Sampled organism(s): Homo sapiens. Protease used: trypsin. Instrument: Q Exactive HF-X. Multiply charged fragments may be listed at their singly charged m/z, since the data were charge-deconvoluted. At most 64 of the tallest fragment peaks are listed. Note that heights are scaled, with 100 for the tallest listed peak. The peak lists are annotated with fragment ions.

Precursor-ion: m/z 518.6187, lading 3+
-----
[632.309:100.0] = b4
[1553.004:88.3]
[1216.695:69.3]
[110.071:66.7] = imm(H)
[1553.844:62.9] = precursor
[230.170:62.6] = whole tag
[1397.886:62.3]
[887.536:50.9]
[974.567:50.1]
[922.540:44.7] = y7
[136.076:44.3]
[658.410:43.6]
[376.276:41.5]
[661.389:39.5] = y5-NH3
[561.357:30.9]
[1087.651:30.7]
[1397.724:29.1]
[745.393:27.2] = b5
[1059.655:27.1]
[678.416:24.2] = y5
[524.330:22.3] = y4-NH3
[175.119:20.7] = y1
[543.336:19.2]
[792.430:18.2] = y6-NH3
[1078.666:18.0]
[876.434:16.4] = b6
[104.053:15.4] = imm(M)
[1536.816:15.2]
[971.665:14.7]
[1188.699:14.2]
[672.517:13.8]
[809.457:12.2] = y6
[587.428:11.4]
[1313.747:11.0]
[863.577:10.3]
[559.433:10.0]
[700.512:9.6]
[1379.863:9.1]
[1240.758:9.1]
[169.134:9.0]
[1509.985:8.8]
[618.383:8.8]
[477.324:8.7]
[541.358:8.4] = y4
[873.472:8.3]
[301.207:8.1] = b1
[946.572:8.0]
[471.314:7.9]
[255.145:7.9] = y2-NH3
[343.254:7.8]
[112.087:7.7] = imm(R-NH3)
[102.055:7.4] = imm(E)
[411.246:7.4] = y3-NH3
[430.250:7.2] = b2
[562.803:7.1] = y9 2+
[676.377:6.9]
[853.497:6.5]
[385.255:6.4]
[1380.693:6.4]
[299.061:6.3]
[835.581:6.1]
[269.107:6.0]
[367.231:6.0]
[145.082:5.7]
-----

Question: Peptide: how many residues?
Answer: A total of 11 residues.

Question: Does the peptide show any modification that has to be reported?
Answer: Reportable modification: yes; a TMT 6/10/11-plex tag on the N-terminus.

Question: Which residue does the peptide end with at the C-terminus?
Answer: Arginine (R).

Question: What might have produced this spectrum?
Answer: [TMT6plex]-AESDIMHLRPR
Estimated probability: 99%

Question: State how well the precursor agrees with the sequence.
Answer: Error in ppm: -0.3 (calculated m/z 518.6188).

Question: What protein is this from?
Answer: Potassium-transporting ATPase alpha chain 1 (ATP4A, P20648), residues 838 to 848.